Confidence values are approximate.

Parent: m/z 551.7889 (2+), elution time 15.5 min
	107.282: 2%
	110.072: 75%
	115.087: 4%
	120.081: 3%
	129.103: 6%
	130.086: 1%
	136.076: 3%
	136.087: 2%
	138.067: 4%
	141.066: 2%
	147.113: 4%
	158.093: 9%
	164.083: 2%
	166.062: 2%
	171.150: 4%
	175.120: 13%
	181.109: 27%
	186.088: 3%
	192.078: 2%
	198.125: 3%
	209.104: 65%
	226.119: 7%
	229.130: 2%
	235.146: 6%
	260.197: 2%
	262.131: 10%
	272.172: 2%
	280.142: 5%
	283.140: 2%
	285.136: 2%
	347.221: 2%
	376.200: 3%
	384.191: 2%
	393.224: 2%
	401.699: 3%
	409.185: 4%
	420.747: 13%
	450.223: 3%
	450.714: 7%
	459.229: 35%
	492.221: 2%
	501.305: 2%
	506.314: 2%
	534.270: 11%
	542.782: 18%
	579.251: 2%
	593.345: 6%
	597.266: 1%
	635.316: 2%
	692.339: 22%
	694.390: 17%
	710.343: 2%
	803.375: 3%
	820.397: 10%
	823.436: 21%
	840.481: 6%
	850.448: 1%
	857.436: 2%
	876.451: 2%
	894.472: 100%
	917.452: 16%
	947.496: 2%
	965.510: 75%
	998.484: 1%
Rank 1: HAAETSIFAR
Posterior probability: 99%
Next best: none
Formula: C48H75N15O15
Calculated monoisotopic mass: 1101.5567 Da
Precursor mass error: +5.9 ppm
Share of listed intensity explained: 73%
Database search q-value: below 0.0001
Order not fixed by the main ion series: F8-A9
Marked peaks: 110.07: H immonium | 120.08: F immonium | 158.09: y1-NH3+ | 175.12: y1+ | 181.11: a2+ | 209.10: b2+ | 229.13: y2-NH3+ | 262.13: b3-H2O+ | 280.14: b3+ | 376.20: y3-NH3+ | 393.22: y3+ | 409.19: b4+ | 492.22: b5-H2O+ | 506.31: y4+ | 542.78: parent-H2O++ | 579.25: b6-H2O+ | 593.35: y5+ | 597.27: b6+ | 692.34: b7-H2O+ | 694.39: y6+ | 710.34: b7+ | 823.44: y7+ | 894.47: y8+ | 947.50: y9-H2O+ | 965.51: y9+
Probable second peptide in the scan: NAPQGTPFDR (2+), giving 186.09: b2+ | 283.14: b3+ | 534.27: y4+ | 635.32: y5+ | 820.40: y7+ | 917.45: y8+

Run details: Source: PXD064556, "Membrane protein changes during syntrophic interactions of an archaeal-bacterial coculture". The study's record names Nitratidesulfovibrio vulgaris str. Hildenborough and Methanococcus maripaludis S2. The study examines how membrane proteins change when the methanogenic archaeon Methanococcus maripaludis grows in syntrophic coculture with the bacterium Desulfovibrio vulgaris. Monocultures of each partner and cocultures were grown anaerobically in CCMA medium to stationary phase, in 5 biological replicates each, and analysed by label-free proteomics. The sample: material: whole cells; medium: CCMA medium, anaerobic, 37 °C; time: stationary phase. Digestion protease: trypsin. Run on Orbitrap Exploris 480, fragmented with HCD.